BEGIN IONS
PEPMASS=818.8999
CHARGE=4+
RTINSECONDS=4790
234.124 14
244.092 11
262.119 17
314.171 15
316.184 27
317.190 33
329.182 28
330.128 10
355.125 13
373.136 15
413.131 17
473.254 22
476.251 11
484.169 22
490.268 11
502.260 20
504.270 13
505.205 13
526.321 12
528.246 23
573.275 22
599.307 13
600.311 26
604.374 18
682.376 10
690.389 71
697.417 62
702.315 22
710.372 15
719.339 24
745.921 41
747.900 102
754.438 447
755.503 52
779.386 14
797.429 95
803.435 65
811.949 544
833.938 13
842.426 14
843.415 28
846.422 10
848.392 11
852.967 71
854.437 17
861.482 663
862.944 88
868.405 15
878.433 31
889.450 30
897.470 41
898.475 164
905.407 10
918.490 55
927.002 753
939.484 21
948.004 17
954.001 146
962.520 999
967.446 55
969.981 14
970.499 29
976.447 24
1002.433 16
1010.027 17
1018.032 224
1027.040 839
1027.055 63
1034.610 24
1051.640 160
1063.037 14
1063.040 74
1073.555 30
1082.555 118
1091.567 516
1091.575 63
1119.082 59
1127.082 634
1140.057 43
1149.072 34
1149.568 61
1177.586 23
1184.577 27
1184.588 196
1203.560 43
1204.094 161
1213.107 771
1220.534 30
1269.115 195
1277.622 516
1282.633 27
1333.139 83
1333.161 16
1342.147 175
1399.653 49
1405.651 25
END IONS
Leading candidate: TLNFNEEGDAEEAMVDNWRPAQPLKNRK (prob. 0.99)
Chemical formula: C140H218N42O47S; Error: +0.8 ppm; Share of listed intensity explained: 82%; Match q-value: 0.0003; Source protein: Carbonic anhydrase 2 (Ca2, P00920); Position in protein: 227-254; Taxon: Mus musculus; Observed mass: 3271.570 Da; Residues whose order the peaks leave open: T1-N3, P20-K28
Fragment assignments:
NF-CO internal	234.124
NE internal	244.092
NF internal	262.119
b3	329.182
AEE internal	330.128
NEE-H2O internal	355.125
NEE internal	373.136
b4	476.251
NFNE internal	505.205
y9++	526.321
b5-NH3	573.275
y10++	604.374
y11++	697.417
b6-NH3	702.315
b6	719.339
y12-NH3++	745.921
y12++	754.438
y13-NH3++	803.435
y13++	811.949
b7	848.392
y14-NH3++	852.967
y14++	861.482
b8	905.407
y15-NH3++	918.490
y15++	927.002
y16-NH3++	954.001
y16++	962.520
y17-H2O++	1018.032
y17++	1027.040
y9-NH3	1034.610
y9	1051.640
y18-H2O++	1082.555
y18++	1091.567
y19++	1127.082
y20++	1184.588
y21-H2O++	1204.094
y21++	1213.107
y22-NH3++	1269.115
y22++	1277.622
y23-H2O++	1333.139
y23++	1342.147

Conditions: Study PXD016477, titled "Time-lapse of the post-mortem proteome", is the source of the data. Source species: Mus musculus. Dentaries cleaned, crushed, HCl-demineralised; pellet resuspended in ammonium bicarbonate/DTT/urea, trypsin digested; nano-LC C18 120 min gradient on Q Exactive, DDA top-10, label-free spectral counting. Sample conditions: strain: CBB6F1; material: mandible (dentary); genotype: wild type; treatment: post-mortem at 21 °C; time: 24 h post-mortem. Protein cleavage by trypsin. Mass spectrometer: Q Exactive.